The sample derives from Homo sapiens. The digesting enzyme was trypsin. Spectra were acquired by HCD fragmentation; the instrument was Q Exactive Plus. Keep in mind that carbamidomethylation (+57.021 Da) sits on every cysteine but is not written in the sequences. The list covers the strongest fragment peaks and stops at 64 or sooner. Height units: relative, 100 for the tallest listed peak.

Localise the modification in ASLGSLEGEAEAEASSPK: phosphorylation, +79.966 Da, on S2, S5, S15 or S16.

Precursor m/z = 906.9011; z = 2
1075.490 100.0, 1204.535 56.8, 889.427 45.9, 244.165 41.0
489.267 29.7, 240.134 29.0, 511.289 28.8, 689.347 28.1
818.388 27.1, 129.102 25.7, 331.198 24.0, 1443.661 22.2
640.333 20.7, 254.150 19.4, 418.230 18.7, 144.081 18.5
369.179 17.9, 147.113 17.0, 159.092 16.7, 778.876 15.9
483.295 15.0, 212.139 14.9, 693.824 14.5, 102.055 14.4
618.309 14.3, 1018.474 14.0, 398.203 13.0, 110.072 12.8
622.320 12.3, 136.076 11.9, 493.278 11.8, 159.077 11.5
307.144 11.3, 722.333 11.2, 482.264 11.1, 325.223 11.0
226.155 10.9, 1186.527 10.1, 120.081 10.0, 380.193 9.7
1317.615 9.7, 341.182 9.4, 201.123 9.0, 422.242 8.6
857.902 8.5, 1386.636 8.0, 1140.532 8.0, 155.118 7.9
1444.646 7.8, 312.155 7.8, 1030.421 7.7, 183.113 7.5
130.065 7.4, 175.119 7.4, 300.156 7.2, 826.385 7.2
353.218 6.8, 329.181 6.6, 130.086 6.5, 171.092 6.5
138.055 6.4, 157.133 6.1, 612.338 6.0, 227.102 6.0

The ion evidence from b2 at 159.077 and b4 at 329.181 matches a modified S5 and not a modification on S2. The ions y9 at 889.427, y11 at 1075.490 and y12 at 1204.535 fit S5 and not S15. The fragment evidence, y9 at 889.427, y11 at 1075.490 and y12 at 1204.535, agrees with S5 but not with S16. site: S5 | peptide: ASLGS[Phospho]LEGEAEAEASSPK.

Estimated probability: 99%
Ion assignments: y11 1075.490; y12 1204.535; y9 889.427; y2 244.165; y5 489.267; b6-H3PO4 511.289; y7 689.347; y8 818.388; y1-H2O 129.102; y3 331.198; y15-H3PO4 1443.661; b7-H3PO4 640.333; b3-H2O 254.150; y4 418.230; y1 147.113; y16-H3PO4++ 778.876; y14-H3PO4++ 693.824; E immonium 102.055; y6 618.309; y10 1018.474; b5-H3PO4 398.203; b2 159.077; y15-H3PO4++ 722.333; y2-H2O 226.155; y12-H2O 1186.527; y13 1317.615; internal-SL 201.123; y14-H3PO4 1386.636; internal-SL-H2O 183.113; internal-LEG 300.156; b4 329.181; y1-NH3 130.086